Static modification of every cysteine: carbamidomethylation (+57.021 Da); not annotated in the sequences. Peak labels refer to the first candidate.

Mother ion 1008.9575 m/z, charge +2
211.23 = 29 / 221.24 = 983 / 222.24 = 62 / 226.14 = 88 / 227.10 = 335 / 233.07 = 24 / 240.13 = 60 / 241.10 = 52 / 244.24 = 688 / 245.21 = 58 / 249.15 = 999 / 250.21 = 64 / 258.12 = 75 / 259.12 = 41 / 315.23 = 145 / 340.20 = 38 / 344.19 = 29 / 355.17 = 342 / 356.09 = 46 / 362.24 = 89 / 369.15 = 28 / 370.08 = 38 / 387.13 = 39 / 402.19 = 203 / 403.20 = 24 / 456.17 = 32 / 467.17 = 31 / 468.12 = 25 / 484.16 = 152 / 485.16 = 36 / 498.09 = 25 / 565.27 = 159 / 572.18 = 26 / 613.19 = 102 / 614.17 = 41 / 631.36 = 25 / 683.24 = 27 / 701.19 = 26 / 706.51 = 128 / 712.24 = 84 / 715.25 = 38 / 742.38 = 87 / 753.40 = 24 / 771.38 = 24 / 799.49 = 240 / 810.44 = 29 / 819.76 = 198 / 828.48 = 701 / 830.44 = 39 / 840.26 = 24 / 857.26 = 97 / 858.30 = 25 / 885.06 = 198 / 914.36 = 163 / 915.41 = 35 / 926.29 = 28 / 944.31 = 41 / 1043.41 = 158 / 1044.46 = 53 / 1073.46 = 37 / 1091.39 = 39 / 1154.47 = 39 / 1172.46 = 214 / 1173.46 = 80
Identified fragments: y2 (244.24) | y3 (315.23) | y4 (402.19) | y5 (565.27) | y6 (712.24) | y7 (799.49) | y8 (914.36) | y9 (1043.41) | y10 (1172.46) | y12^2+ (715.25) | y14^2+ (828.48) | y15^2+ (885.06) | b2 (249.15) | b3 (362.24) | y2-H2O (226.14) | y2-NH3 (227.10) | y10-H2O (1154.47) | y12-H2O^2+ (706.51) | b3-H2O (344.19) | a2 (221.24) | y4 iso1 (403.20) | y8 iso1 (915.41) | y9 iso1 (1044.46) | y10 iso1 (1173.46)
Rank 1: TFLPEQEEEDSFYSAPK (secure)
Formula: C91H129N19O33; Monoisotopic mass: 2015.9000 Da; Precursor mass error: +0.2 ppm; Cleavages seen: 12 of 16; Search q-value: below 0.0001; Species: Bacillus subtilis; Measured neutral mass: 2015.900 Da; Order taken from the database: T1-F2, P4-E5, Q6-E7, P16-K17

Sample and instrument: Taxon: Bacillus subtilis subsp. subtilis NCIB 3610 = ATCC 6051 = DSM 10. Recorded for this sample: strain: NCIB 3610; material: pellicle biofilm cells; time: 32 h. The proteins had been digested by trypsin. Fragmentation: HCD. MS2 resolution: low (0.5 m/z tolerance).